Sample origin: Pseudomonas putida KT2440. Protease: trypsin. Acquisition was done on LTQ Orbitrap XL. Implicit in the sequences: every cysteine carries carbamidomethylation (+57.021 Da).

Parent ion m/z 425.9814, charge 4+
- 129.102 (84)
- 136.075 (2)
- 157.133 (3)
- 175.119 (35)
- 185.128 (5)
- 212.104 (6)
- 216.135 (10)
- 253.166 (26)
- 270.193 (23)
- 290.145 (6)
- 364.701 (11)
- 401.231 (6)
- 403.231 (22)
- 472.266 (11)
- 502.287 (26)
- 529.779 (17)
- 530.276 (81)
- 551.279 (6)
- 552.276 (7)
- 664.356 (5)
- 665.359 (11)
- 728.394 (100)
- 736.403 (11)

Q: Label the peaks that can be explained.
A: 175.119 = y1 +R | 290.145 = y2 +D | 403.231 = y3 +L | 728.394 = y6 +PEV | 364.701 = y6++ | 472.266 = y8++ +SK | 529.779 = y9++ +D | 270.193 = b2 +IR | 401.231 = b3 +M | 530.276 = b4 +E | 253.166 = b2-NH3 | 216.135 = internal SK

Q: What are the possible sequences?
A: IRMEIDSKPEVLDR
P(correct): 99%

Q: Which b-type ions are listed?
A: b2, b3 and b4.

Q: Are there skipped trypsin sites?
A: 1, after R2.

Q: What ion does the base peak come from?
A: m/z 728.394: y6, the last 6 residues (PEVLDR), charge 1+.

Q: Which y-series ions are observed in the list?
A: y1, y2, y3, y6, y8 and y9.